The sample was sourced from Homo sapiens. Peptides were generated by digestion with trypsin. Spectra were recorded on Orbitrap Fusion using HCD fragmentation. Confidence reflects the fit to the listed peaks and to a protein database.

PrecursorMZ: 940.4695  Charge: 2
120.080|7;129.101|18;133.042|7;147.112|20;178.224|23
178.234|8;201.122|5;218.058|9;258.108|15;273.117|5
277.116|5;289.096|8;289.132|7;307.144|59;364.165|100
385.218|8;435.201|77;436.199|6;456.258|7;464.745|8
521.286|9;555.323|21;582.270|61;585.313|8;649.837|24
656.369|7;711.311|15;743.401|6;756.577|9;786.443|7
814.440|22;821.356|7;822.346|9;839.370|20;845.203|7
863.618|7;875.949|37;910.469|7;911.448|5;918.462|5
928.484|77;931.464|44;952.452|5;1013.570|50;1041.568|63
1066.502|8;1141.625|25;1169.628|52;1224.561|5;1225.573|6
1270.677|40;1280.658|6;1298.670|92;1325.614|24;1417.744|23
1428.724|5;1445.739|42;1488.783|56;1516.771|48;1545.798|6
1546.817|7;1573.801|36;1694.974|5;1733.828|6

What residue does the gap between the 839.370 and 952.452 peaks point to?
They sit 113.082 apart, and that matches leucine or isoleucine (L/I) (residue mass 113.084).

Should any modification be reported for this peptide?
Yes, the peptide has carbamidomethylation on C16.

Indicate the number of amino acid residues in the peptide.
17 residues long.

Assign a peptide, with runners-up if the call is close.
EVRAVTSANIQEFAGC(+57.02)K [very strong]

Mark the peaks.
[(364.165, "y3"), (1298.670, "b12"), (928.484, "b9"), (435.201, "y4"), (1041.568, "b10"), (582.270, "y5"), (307.144, "y2"), (1488.783, "a14"), (1169.628, "b11"), (1013.570, "a10"), (1516.771, "b14"), (931.464, "precursor-H2O++"), (1445.739, "b13"), (1270.677, "a12"), (875.949, "y16++"), (1573.801, "b15"), (1141.625, "a11"), (649.837, "b12++"), (1325.614, "y12"), (1417.744, "a13"), (814.440, "b8"), (555.323, "b5"), (839.370, "y7"), (147.112, "y1"), (129.101, "y1-H2O"), (258.108, "QE internal"), (711.311, "y6"), (521.286, "b10++"), (822.346, "y7-NH3"), (218.058, "GC(+57.02) internal"), (464.745, "b9++"), (289.096, "AGC(+57.02) internal"), (1066.502, "y9"), (385.218, "b3"), (585.313, "b11++"), (656.369, "b6"), (133.042, "immonium C(cam)"), (120.080, "immonium F"), (289.132, "y2-H2O"), (456.258, "b4"), (910.469, "b9-H2O"), (786.443, "a8"), (821.356, "y7-H2O"), (1733.828, "b16"), (1545.798, "a15"), (1225.573, "y11 isotope"), (743.401, "b7"), (1280.658, "b12-H2O"), (201.122, "a2"), (952.452, "y8"), (277.116, "EF internal"), (1428.724, "b13-NH3"), (1224.561, "y11"), (273.117, "SAN internal"), (911.448, "b9-NH3")]

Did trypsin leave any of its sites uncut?
1, C-terminal to R3.

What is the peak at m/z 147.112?
The peak at m/z 147.112 is y1: the last residue (K), charge 1+.

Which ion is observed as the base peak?
m/z 364.165 is y3: the last 3 residues (GCK), charge 1+.

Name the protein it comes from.
Receptor tyrosine-protein kinase erbB-2 (ERBB2, P04626), residues 352 to 368.